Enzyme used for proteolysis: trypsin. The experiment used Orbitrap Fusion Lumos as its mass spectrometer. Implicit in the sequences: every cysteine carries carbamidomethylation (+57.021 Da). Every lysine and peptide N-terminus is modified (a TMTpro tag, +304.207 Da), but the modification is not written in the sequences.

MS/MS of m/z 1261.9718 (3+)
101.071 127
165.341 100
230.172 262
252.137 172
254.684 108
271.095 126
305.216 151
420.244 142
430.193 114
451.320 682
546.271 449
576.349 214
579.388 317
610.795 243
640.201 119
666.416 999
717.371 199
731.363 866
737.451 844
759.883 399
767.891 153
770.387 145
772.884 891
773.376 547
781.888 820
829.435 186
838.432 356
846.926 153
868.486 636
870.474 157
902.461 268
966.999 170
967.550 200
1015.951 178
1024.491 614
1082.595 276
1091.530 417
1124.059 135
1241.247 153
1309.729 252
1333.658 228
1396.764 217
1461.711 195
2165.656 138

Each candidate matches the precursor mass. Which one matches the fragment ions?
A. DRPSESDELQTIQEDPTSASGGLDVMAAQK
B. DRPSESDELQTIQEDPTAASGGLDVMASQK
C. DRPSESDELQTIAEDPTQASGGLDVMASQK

Result: B, DRPSESDELQTIQEDPTAASGGLDVMASQK.

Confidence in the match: near certain, 99%
Ion assignments: 101.071 -> imm. Q, 305.216 -> tag ion, 420.244 -> b1, 451.320 -> y1, 546.271 -> b7 2+, 576.349 -> b2, 579.388 -> y2, 610.795 -> b8 2+, 666.416 -> y3, 731.363 -> b10 2+, 737.451 -> y4, 772.884 -> b11-H2O 2+, 773.376 -> b11-NH3 2+, 781.888 -> b11 2+, 829.435 -> b12-H2O 2+, 838.432 -> b12 2+, 868.486 -> y5, 902.461 -> b13 2+, 967.550 -> y6, 1024.491 -> b15 2+, 1082.595 -> y7, 1091.530 -> b7, 1309.729 -> y10, 1333.658 -> b9, 1396.764 -> y11, 1461.711 -> b10